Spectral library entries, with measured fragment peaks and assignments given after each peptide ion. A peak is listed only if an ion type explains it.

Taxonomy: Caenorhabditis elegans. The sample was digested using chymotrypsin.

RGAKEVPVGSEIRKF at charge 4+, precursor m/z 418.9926
166.087 | 3 (y1); 169.134 | 42 (int VP-CO); 197.104 | 4 (b2-NH3); 197.129 | 10 (int VP); 201.124 | 5 (int EV-CO); 207.135 | 1 (b4++); 214.130 | 2 (b2); 217.082 | 1 (int SE)
229.119 | 2 (int EV); 256.093 | 3 (int GSE-H2O); 268.141 | 1 (b3-NH3); 270.193 | 1 (int IR); 274.104 | 3 (int GSE); 285.168 | 13 (b3); 294.182 | 3 (y2); 341.183 | 1 (int PVGS)
385.268 | 1 (a4); 387.189 | 1 (int GSEI); 396.236 | 8 (b4-NH3); 413.263 | 27 (b4); 433.257 | 3 (y3-NH3); 450.284 | 6 (y3); 470.225 | 1 (int PVGSE); 506.285 | 4 (y14+++)
514.311 | 21 (a5); 524.295 | 25 (b5-H2O); 527.331 | 2 (int EIRK); 542.306 | 52 (b5); 546.341 | 2 (y4-NH3); 563.367 | 23 (y4); 613.379 | 40 (a6); 623.363 | 1 (b6-H2O)
641.375 | 16 (b6); 674.400 | 3 (y5-H2O); 692.411 | 9 (y5); 710.433 | 7 (a7); 738.428 | 3 (b7); 779.443 | 14 (y6); 818.453 | 8 (y7-H2O); 836.464 | 100 (y7)
917.522 | 3 (y8-H2O); 935.533 | 39 (y8); 1032.587 | 14 (y9)
How sure: very high

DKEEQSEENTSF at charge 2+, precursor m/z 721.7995
166.086 | 100 (y1); 226.119 | 34 (b2-H2O); 235.108 | 10 (y2-H2O); 244.130 | 19 (b2); 253.119 | 80 (y2); 327.131 | 28 (int EQS-H2O); 345.141 | 12 (int EQS); 354.168 | 6 (y3)
355.162 | 29 (b3-H2O); 369.141 | 12 (int EEQ-H2O); 373.173 | 37 (b3); 387.153 | 13 (int EEQ); 450.201 | 6 (y4-H2O); 460.170 | 6 (int SEEN); 474.185 | 13 (int EEQS); 484.206 | 21 (b4-H2O)
502.217 | 27 (b4); 586.740 | 11 (b10-H2O++); 612.264 | 12 (b5-H2O); 630.275 | 26 (b5); 699.296 | 11 (b6-H2O); 717.309 | 19 (b6); 828.343 | 13 (b7-H2O); 846.350 | 23 (b7)
957.386 | 16 (b8-H2O); 958.368 | 7 (b8-NH3); 975.396 | 34 (b8); 1071.436 | 7 (b9-H2O); 1089.441 | 39 (b9); 1172.475 | 7 (b10-H2O); 1173.458 | 6 (b10-NH3); 1190.488 | 9 (b10)
How sure: very high

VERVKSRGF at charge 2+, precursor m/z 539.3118
112.087 | 7 (immonium R-NH3); 120.081 | 9 (immonium F); 166.086 | 9 (y1); 201.123 | 32 (a2); 223.108 | 11 (y2); 229.118 | 21 (b2); 347.206 | 5 (y6++); 357.225 | 6 (a3)
362.183 | 7 (y3-NH3); 368.193 | 17 (b3-NH3); 379.209 | 5 (y3); 385.220 | 33 (b3); 416.247 | 4 (y7-H2O++); 456.294 | 6 (a4); 456.773 | 21 (b8++); 466.241 | 24 (y4)
480.771 | 4 (y8-H2O++); 484.287 | 5 (b4); 530.307 | 27 (parent-H2O++); 577.309 | 8 (y5-NH3); 594.337 | 45 (y5); 612.383 | 19 (b5); 676.379 | 7 (y6-NH3); 681.404 | 5 (b6-H2O)
693.405 | 78 (y6); 832.480 | 66 (y7-NH3); 838.489 | 24 (b7-NH3); 849.507 | 100 (y7); 855.517 | 57 (b7); 895.513 | 17 (b8-NH3); 961.522 | 68 (y8-NH3); 978.550 | 9 (y8)
How sure: very high

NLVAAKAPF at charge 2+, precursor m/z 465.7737
120.081 | 4 (immonium F); 166.086 | 4 (y1); 200.140 | 100 (a2); 210.124 | 1 (b2-H2O); 228.135 | 27 (b2); 242.150 | 5 (int VAA); 263.139 | 32 (y2); 271.177 | 12 (int AAK)
309.193 | 2 (b3-H2O); 327.203 | 12 (b3); 334.177 | 11 (y3); 342.214 | 44 (int AAKA); 370.245 | 10 (a4); 398.241 | 2 (b4); 451.267 | 1 (b5-H2O); 462.271 | 4 (y4)
533.308 | 4 (y5); 604.346 | 5 (y6); 668.408 | 1 (b7); 703.412 | 2 (y7)
How sure: very high

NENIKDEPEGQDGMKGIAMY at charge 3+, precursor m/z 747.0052
182.081 | 100 (y1); 216.098 | 26 (a2); 226.083 | 16 (b2-H2O); 227.066 | 9 (b2-NH3); 242.151 | 22 (int GIA); 244.093 | 81 (b2); 301.114 | 6 (int GQD); 313.122 | 23 (y2)
341.109 | 10 (b3-NH3); 358.136 | 57 (b3); 370.245 | 13 (int KGIA); 471.219 | 15 (b4); 471.256 | 11 (int NIKD); 527.209 | 17 (int PEGQD); 682.358 | 7 (y6); 714.343 | 10 (b6)
815.389 | 8 (a7); 826.362 | 9 (b7-NH3); 843.385 | 28 (b7); 863.381 | 14 (b16-NH3++); 941.446 | 7 (y17++); 1069.482 | 9 (b9); 1254.551 | 8 (b11)
How sure: very high